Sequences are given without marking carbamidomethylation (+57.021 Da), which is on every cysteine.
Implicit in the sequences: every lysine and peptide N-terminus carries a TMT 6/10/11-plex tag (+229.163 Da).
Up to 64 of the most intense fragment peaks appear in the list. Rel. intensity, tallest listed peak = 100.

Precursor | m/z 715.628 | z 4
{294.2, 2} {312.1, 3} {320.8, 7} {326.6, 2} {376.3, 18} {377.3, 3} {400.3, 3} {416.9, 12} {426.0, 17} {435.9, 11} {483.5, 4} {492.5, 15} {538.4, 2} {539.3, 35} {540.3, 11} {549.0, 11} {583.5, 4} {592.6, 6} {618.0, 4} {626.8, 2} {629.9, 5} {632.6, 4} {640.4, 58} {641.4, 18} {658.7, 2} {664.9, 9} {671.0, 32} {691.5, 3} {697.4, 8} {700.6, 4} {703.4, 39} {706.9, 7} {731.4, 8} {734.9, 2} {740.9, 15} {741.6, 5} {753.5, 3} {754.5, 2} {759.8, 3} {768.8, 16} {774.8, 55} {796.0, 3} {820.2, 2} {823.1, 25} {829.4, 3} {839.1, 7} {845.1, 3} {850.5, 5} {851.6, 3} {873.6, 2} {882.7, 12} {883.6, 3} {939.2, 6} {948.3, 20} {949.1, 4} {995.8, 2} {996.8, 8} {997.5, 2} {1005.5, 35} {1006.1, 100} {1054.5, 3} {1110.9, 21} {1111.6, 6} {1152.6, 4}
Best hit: GDHLFALLSSETHQEDPITYK
Probability: 99%
Modified residues: only the fixed ones | Elemental formula: C123[13C]8H201N29[15N]2O40 | Bond coverage: 11 of 20 | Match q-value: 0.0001 | From protein: Helicase MOV-10 (MOV10, Q9HCE1) | Position in protein: 394-414 | Protein's organism: Homo sapiens | Neutral mass: 2858.483 Da
Labelled peaks:
{294.2, 2} [?] {312.1, 3} [?] {320.8, 7} [y3 2+] {326.6, 2} [?] {376.3, 18} [y1] {377.3, 3} [?] {400.3, 3} [b5 2+] {416.9, 12} [?] {426.0, 17} [y5 2+] {435.9, 11} [b6 2+] {483.5, 4} [?] {492.5, 15} [b7 2+] {538.4, 2} [?] {539.3, 35} [y2 or b3] {540.3, 11} [?] {549.0, 11} [b8 2+] {583.5, 4} [?] {592.6, 6} [?] {618.0, 4} [?] {626.8, 2} [?] {629.9, 5} [?] {632.6, 4} [?] {640.4, 58} [y3] {641.4, 18} [y3 isotope] {658.7, 2} [?] {664.9, 9} [?] {671.0, 32} [b16 3+] {691.5, 3} [?] {697.4, 8} [?] {700.6, 4} [b11 2+] {703.4, 39} [b17 3+] {706.9, 7} [?] {731.4, 8} [?] {734.9, 2} [?] {740.9, 15} [b18 3+] {741.6, 5} [?] {753.5, 3} [y4] {754.5, 2} [?] {759.8, 3} [?] {768.8, 16} [?] {774.8, 55} [y18 3+ or b19 3+] {796.0, 3} [?] {820.2, 2} [?] {823.1, 25} [?] {829.4, 3} [?] {839.1, 7} [y12 2+] {845.1, 3} [?] {850.5, 5} [y5] {851.6, 3} [y5 isotope] {873.6, 2} [?] {882.7, 12} [y13 2+] {883.6, 3} [?] {939.2, 6} [?] {948.3, 20} [b15 2+] {949.1, 4} [?] {995.8, 2} [?] {996.8, 8} [?] {997.5, 2} [?] {1005.5, 35} [b16 2+] {1006.1, 100} [?] {1054.5, 3} [?] {1110.9, 21} [b18 2+] {1111.6, 6} [?] {1152.6, 4} [?]

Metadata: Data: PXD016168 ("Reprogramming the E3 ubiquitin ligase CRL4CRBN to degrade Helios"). Species: Homo sapiens. Sample conditions: run type: fraction series; strain: Jurkat; material: cells; health: T-cell acute lymphoblastic leukemia cell line; time: 4 hours; tmt channels: vehicle (DMSO) x3, ALV1 1 µM, ALV2 1 µM; fraction: 3. Digestion was done with trypsin. Instrument used: Orbitrap Fusion Lumos. Fragmentation used: CID. Fragment tolerance: 0.5 m/z.